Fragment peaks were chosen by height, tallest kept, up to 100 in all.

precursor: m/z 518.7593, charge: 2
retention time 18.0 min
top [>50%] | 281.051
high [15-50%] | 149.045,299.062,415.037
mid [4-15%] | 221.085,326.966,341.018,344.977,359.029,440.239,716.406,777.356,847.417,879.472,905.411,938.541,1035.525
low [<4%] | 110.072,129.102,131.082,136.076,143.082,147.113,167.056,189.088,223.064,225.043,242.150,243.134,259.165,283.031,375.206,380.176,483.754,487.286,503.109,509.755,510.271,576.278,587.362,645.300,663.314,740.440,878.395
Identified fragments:
375.206  b3 +KVM[+15.9949]
576.278  b5 +NS
663.314  b6 +S
777.356  b7 +N
905.411  b8 +Q
242.150  y2-H2O
243.134  y2-NH3
645.300  b6-H2O
380.176  b7-H2O²⁺
509.755  precursor-H2O²⁺
Assignment: KVM[+15.9949]NSSNQL
ID confidence: 90%
Elemental formula: C41H73N13O16S
Monoisotopic mass: 1035.5019 Da
Error: +2.1 ppm
Explained intensity: 7%
Bonds covered: 5 of 8
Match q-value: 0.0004
Protein match: Enhancer of filamentation 1 (NEDD9, Q14511)
Protein's organism: Homo sapiens
Measured neutral mass: 1035.504 Da
Order not shown by the fragments: K1-M3, N4-S5

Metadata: The sample was obtained from Homo sapiens. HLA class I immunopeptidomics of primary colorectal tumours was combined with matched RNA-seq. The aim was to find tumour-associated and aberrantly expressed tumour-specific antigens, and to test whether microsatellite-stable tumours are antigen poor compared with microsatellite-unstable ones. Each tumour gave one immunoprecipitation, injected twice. Recorded for this sample: material: primary tumor tissue (colon); clinical group: colorectal adenocarcinoma; extract: HLA class I peptides (W6/32 immunoprecipitation). Protease digestion: not performed. Mass spectrometer: Orbitrap Ascend.